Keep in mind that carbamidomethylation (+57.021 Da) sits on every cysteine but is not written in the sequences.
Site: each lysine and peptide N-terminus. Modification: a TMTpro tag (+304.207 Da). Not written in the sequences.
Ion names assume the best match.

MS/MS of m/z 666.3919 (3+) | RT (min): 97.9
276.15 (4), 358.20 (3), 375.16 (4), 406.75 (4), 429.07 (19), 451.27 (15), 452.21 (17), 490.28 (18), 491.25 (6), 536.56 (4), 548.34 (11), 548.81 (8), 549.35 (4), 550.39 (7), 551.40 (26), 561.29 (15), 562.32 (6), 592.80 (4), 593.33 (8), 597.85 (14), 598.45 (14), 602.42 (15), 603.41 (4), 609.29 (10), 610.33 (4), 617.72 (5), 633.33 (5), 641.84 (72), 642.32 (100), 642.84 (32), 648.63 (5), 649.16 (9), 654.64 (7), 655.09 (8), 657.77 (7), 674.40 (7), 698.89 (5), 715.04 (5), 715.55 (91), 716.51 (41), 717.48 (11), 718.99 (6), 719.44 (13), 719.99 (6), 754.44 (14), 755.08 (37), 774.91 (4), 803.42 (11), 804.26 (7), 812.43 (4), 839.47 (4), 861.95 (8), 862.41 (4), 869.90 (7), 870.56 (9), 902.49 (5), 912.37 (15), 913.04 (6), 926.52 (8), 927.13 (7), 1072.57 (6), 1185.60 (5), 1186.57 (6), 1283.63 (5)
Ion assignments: [(276.15, "y2 +TR"), (375.16, "y3 +V"), (490.28, "y4 +D"), (561.29, "y5 +A"), (674.40, "y6 +L"), (803.42, "y7 +E"), (902.49, "y8 +V"), (452.21, "y8++"), (1185.60, "y11 +PDA"), (593.33, "y11++"), (642.32, "y12++ +P"), (602.42, "b3 +LLA"), (715.55, "b4 +L"), (548.34, "b8++"), (597.85, "b9++ +V"), (718.99, "b11++ +EL"), (754.44, "b12++ +A"), (861.95, "b14++ +DV"), (912.37, "b15++ +T"), (491.25, "y4 isotope"), (562.32, "y5 isotope"), (603.41, "b3 isotope"), (716.51, "b4 isotope"), (804.26, "y7 isotope")]
Proposed peptides:
  LLALPPDAVELADVTR (99%)
Precursor error: +0.5 ppm
Intensity explained: 51%
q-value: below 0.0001
From protein: NACHT domain-containing protein (KY5_6371, A0A291QI41)
Protein positions: 933-948
Neutral mass: 1996.154 Da
Order taken from the database: L1-A3, P6-A8

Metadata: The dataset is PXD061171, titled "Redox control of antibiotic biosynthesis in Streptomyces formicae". The sample material stems from Streptomyces formicae. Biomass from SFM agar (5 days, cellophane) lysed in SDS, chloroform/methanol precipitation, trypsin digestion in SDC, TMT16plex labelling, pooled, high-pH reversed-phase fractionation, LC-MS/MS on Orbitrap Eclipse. Sample details: material: whole-cell biomass; medium: SFM agar; time: 5 days growth. The protease here was trypsin. The instrument in this experiment was Orbitrap Eclipse; ions were fragmented by CID. Fragment tolerance: 0.5 m/z.